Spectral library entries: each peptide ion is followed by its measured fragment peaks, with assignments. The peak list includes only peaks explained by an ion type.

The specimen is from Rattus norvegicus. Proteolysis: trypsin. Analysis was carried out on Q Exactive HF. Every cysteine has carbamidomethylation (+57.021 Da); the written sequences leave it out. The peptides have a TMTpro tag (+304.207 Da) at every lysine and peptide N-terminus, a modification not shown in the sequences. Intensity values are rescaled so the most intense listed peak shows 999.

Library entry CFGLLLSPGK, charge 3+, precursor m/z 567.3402
120.081|93 imm F
155.081|16 internal PG
157.097|40 internal SP-CO
173.129|11 internal LS-CO
185.092|18 internal SP
199.180|20 internal LL-CO
201.123|27 internal LS
227.175|18 internal LL
305.214|39 intact tag
314.208|16 internal LLS
437.250|11 a1
451.320|149 y1
465.245|125 b1
508.341|373 y2
584.319|29 a2
605.394|913 y3
612.313|74 b2
669.335|653 b3
674.415|18 y4-H2O
692.426|251 y4
754.424|205 a4
782.419|999 b4
787.500|12 y5-H2O
805.510|39 y5
867.508|57 a5
895.503|469 b5
1008.587|51 b6
1077.607|17 b7-H2O
1095.620|20 b7
P(correct): 99%

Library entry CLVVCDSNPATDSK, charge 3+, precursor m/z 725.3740
141.102|129 internal PA-CO
169.097|149 internal PA
252.134|20 internal PAT-H2O
260.106|43 internal VC
270.145|58 internal PAT
276.065|143 internal CD
305.214|61 intact tag
345.086|54 internal CDS-H2O
363.097|44 internal CDS
375.133|69 internal VCD
385.172|49 internal PATD
451.320|199 y1
465.245|166 b1
477.140|42 internal CDSN
538.352|420 y2
550.334|47 a2
578.329|380 b2
635.369|33 y3-H2O
649.403|108 a3
653.379|315 y3
677.397|999 b3
736.416|81 y4-H2O
748.471|38 a4
754.427|544 y4
776.466|817 b4
807.453|71 y5-H2O
825.464|187 y5
904.506|197 y6-H2O
908.502|25 a5
922.516|536 y6
936.497|111 b5
1051.524|184 b6
1110.561|20 a7
1120.546|66 b7-H2O
1138.556|119 b7
1224.604|57 a8
1235.579|32 b8-NH3
1252.598|290 b8
1349.651|32 b9
1403.662|86 b10-NH3
P(correct): 99%

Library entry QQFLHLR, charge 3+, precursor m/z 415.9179
110.071|470 imm H
112.087|25 imm R-NH3
120.081|999 imm F
158.092|52 y1-NH3
175.119|460 y1
213.135|246 y3²⁺
223.155|131 internal LH-CO
251.151|294 internal LH
271.176|66 y2-NH3
288.203|319 y2
305.214|329 intact tag
364.231|66 internal LHL
405.278|122 a1
408.235|184 y3-NH3
425.262|796 y3
433.273|856 b1
521.319|66 y4-NH3
533.337|102 a2
538.346|714 y4
544.304|57 b2-NH3
561.331|664 b2
668.388|39 y5-NH3
680.405|91 a3
685.414|444 y5
691.373|59 b3-NH3
708.400|181 b3
796.446|140 y6-NH3
813.473|210 y6
821.484|46 b4
P(correct): 99%

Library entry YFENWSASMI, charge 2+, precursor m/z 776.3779
120.081|132 imm F
136.076|48 imm Y
159.077|43 internal SA
159.092|626 imm W
191.085|128 internal SM-CO
219.080|70 internal SM
228.098|58 internal SAS-H2O
244.093|34 internal EN
246.108|30 internal SAS
263.142|101 y2
305.215|72 intact tag
440.283|56 a1
468.278|205 b1
587.350|35 a2
615.346|220 b2
716.394|40 a3
744.389|383 b3
830.437|82 a4
858.431|999 b4
1016.516|106 a5
1044.511|129 b5
1131.541|95 b6
1202.582|33 b7
1271.602|86 b8-H2O
P(correct): 99%

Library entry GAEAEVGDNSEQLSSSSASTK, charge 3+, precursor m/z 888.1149
202.082|39 internal NS
242.150|32 internal QL
305.214|88 intact tag
331.126|33 internal NSE
433.273|58 b2
451.320|316 y1
552.368|272 y2
562.316|210 b3
633.353|256 b4
639.400|612 y3
710.437|333 y4
734.402|53 a5
762.396|999 b5
797.469|345 y5
861.464|300 b6
884.502|80 y6
918.486|57 b7
971.535|64 y7
1040.552|54 y8-H2O
1058.564|410 y8
1171.650|101 y9
1345.621|46 b11-H2O
1346.617|61 b11-H2O iso1
1347.613|88 b11-H2O iso2
P(correct): 99%